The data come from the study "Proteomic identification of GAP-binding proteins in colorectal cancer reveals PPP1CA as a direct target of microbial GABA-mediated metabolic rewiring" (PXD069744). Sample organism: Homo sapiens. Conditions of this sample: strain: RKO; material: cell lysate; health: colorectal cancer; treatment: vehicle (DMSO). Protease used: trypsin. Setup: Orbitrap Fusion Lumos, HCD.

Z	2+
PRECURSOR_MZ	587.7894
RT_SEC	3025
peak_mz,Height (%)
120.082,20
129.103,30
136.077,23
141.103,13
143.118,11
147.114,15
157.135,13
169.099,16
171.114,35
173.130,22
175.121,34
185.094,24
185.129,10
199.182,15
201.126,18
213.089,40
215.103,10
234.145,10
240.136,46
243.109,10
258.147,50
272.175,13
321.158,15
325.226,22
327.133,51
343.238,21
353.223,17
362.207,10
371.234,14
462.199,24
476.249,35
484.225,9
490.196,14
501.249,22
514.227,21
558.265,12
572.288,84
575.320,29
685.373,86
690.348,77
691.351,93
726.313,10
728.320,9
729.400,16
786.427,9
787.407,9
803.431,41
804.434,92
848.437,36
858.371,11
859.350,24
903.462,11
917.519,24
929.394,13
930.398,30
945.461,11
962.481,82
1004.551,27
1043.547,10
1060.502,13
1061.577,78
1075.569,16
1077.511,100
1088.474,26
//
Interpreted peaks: y1+ +R = 175.121, y3+ +YY = 501.249, y4+ +A = 572.288, y5+ +I = 685.373, y6+ +Y = 848.437, y7+ +N = 962.481, y8+ +D = 1077.511, b2+ +PD = 213.089, b3+ +N = 327.133, b4+ +Y = 490.196, y2-NH3+ = 321.158, y3-NH3+ = 484.225, y7-NH3+ = 945.461, a2+ = 185.094, a4+ = 462.199, immonium Y = 136.077
Top hit: PDNYIAYYR
Estimated confidence: 90%
Chemical formula: C55H75N13O16
Precursor mass error: +16.0 ppm
Matched intensity: 36%
Bond coverage: 7 of 8
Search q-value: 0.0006
Species: Homo sapiens
Stretches of unproven order: none